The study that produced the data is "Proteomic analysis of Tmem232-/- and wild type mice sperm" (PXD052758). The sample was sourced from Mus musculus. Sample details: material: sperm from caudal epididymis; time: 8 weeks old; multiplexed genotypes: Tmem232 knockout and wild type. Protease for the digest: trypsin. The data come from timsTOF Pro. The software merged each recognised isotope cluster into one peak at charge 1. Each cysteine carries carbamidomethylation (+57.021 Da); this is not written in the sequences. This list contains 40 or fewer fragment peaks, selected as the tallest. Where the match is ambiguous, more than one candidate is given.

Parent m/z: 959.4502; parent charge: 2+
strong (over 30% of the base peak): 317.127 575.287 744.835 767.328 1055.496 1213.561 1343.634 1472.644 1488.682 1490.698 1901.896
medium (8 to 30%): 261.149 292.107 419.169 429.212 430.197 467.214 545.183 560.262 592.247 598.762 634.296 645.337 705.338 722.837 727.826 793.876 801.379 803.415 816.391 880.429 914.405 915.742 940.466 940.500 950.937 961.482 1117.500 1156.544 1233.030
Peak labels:
* 575.29 = y(4)
* 803.42 = y(6) +ID
* 940.47 = y(7) +H
* 1055.50 = y(8) +D
* 1156.54 = y(9) +T
* 1213.56 = y(10) +G
* 1488.68 = y(12) +FQ
* 744.84 = y(12)^2
* 801.38 = y(13)^2 +I
* 317.13 = b(3) +GCV
* 705.34 = b(6) +IFQ
* 598.76 = y(10)-NH3^2
* 727.83 = b(13)-NH3^2
* 950.94 = precursor-NH3^2
Suggested sequence: GCVIFQGTDHIDQWNK
Confidence in the match: confident, 99%
Elemental formula: C84H124N24O26S
Mass error: +1.0 ppm
Bond coverage: 8 of 15
Protein's organism: Mus musculus